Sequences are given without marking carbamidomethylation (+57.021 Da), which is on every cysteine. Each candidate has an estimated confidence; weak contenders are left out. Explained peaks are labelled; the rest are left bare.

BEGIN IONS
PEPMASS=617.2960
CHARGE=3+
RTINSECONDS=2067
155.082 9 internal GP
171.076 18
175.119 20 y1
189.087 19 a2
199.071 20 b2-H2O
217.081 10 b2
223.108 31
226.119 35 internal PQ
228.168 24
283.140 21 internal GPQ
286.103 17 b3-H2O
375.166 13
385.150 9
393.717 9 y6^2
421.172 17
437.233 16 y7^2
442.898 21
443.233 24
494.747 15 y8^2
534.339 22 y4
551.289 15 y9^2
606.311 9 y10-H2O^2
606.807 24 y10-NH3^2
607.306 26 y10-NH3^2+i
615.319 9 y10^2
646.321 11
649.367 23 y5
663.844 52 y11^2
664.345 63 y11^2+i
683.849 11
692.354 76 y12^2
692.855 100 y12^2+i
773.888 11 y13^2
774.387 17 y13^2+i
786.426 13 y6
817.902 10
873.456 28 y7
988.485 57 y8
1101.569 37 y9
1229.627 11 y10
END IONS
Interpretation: ESSYGPQIDSHDFVLR
Estimated confidence: 99%
PTMs: none; Theoretical neutral mass: 1848.8642 Da; Error: +1.0 ppm; Bond coverage: 12 of 15; Order not fixed by the main ion series: E1-S2, F13-L15

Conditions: Source species: Equus caballus. Recorded for this sample: material: seminal plasma. The digestion used trypsin. The fragmentation method was HCD, and the measurements were made on Q Exactive HF.